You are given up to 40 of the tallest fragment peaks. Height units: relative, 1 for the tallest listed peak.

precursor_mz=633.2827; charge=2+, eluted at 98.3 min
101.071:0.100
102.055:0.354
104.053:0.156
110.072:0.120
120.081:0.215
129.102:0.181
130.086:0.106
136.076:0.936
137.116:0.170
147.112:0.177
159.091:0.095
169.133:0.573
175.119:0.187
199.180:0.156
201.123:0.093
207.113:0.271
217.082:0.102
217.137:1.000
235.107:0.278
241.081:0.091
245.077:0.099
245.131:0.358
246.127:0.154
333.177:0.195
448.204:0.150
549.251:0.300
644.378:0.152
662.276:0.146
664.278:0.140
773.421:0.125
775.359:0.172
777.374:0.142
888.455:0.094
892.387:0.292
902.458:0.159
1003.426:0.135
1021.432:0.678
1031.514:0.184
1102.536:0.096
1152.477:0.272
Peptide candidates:
* IMEDLDTN[Deamidated]ADK 99%
Mods: deamidation on N8
Calculated monoisotopic mass: 1264.5493 Da
From protein: Protein S100-A9 (S100A9, P06702)
Residues: 62-72
Organism: Homo sapiens
Neutral mass: 1264.551 Da
Order not fixed by the main ion series: D4-L5, A9-D10
Fragment ions: 102.055 [imm(E)]; 104.053 [imm(M)]; 129.102 [y1-H2O]; 130.086 [y1-NH3]; 147.112 [y1]; 217.082 [int(DT)]; 217.137 [a2]; 245.077 [int(ED)]; 245.131 [b2]; 333.177 [y3]; 448.204 [y4]; 549.251 [y5]; 664.278 [y6]; 892.387 [y8]; 1003.426 [y9-H2O]; 1021.432 [y9]; 1152.477 [y10]

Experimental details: The sample comes from Homo sapiens. The experiment used HCD for fragmentation.